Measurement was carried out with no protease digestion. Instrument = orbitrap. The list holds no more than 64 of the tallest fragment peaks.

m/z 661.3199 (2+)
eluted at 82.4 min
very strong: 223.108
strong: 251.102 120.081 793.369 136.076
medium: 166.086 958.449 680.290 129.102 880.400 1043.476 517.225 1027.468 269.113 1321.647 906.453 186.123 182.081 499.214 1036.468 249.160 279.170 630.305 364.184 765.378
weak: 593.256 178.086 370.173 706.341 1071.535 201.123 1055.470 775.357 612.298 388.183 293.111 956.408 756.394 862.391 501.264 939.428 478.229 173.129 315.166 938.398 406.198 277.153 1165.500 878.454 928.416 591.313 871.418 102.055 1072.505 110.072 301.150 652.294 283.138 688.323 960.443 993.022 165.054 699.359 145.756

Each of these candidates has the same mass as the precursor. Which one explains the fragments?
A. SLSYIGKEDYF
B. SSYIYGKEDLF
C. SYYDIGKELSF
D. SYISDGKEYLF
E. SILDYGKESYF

Answer: D (SYISDGKEYLF).

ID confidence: very high, 99%
What each peak is: 102.06 [E immonium] | 120.08 [F immonium] | 136.08 [Y immonium] | 166.09 [y1] | 173.13 [internal-IS-CO] | 186.12 [internal-GK] | 201.12 [internal-IS] | 223.11 [a2] | 249.16 [internal-YI-CO] | 251.10 [b2] | 277.15 [internal-YI] | 279.17 [y2] | 293.11 [internal-EY] | 301.15 [internal-DGK] | 315.17 [internal-GKE] | 364.18 [b3] | 388.18 [internal-SDGK] | 406.20 [internal-EYL] | 478.23 [internal-GKEY] | 756.39 [y6] | 862.39 [b8-H2O] | 871.42 [y7] | 880.40 [b8] | 958.45 [y8] | 1043.48 [b9] | 1071.54 [y9]